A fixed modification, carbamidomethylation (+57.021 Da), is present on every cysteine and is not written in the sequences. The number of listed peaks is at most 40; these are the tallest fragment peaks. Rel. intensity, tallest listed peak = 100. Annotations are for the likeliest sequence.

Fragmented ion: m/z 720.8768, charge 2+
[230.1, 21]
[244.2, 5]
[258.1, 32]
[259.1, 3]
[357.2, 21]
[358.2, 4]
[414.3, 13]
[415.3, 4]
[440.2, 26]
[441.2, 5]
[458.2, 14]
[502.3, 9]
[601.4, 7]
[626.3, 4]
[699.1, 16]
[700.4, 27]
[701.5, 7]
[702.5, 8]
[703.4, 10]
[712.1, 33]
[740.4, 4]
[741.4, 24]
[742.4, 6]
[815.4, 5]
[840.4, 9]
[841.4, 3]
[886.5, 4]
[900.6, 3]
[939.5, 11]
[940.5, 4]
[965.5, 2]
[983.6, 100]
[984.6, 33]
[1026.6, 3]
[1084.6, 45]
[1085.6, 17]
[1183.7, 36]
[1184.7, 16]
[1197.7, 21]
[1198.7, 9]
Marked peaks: none
Proposed peptides: unassigned
Observed mass: 1439.739 Da

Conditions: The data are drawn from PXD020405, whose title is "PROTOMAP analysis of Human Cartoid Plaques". Sampled organism(s): Homo sapiens. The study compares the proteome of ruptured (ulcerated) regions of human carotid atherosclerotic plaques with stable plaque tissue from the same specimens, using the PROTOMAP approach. Proteins were subjected to digestion with trypsin. Fragmentation technique: CID. The fragment scans are low resolution (about ±0.5 m/z).